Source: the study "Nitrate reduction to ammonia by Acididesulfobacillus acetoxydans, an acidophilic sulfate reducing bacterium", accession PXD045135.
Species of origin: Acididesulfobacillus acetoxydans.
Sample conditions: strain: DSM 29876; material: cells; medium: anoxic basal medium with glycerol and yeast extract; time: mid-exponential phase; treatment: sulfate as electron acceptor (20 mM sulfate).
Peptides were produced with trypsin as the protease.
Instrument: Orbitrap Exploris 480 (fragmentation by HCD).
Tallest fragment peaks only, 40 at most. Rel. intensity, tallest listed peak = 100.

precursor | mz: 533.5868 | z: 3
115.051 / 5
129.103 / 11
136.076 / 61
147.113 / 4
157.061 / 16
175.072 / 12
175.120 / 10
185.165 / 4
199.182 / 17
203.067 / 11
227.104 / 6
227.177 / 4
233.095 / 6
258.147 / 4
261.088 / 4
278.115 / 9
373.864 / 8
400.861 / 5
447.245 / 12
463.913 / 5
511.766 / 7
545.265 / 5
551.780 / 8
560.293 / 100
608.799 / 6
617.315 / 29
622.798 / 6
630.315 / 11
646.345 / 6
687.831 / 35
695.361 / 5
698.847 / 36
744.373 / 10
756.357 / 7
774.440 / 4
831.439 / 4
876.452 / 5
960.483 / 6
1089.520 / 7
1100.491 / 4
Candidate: SDYNPEMVANFRR (99%)
Mods: none
Formula: C68H103N21O22S
Explained intensity: 63%
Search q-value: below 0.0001
Protein match: Oligoendopeptidase F (DEACI_1068, A0A8S0Y288)
Protein's organism: Acididesulfobacillus acetoxydans
Order not shown by the fragments: M7-R12
Annotation:
136.076 Y immonium
175.072 a2
175.120 y1
203.067 b2
227.104 internal-PE
278.115 internal-YN
447.245 y7(2+)
511.766 y8(2+)
551.780 y9-NH3(2+)
560.293 y9(2+)
608.799 y10-NH3(2+)
617.315 y10(2+)
646.345 y5-NH3
698.847 y11(2+)
756.357 y12(2+)
876.452 y7-NH3